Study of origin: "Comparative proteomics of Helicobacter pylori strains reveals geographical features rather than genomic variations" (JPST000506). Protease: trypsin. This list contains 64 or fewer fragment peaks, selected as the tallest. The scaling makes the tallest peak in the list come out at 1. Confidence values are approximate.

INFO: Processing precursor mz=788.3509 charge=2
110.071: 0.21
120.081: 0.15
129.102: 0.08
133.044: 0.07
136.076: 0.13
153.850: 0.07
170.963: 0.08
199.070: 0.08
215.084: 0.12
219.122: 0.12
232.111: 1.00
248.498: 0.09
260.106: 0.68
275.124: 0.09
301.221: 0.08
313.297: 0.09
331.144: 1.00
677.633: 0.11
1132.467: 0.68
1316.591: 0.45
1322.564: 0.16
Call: C[+57.0215]VAIGEC[+57.0215]GLDYYR
Confidence: 90%
Mods: carbamidomethylation on C1 and carbamidomethylation on C7
Monoisotopic mass: 1574.6857 Da
Cleavages seen: 3 of 12
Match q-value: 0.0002
Marked peaks: {"331.144": "b3", "232.111": "a2", "260.106": "b2", "1132.467": "y9", "1316.591": "y11", "136.076": "Y immonium", "133.044": "a1"}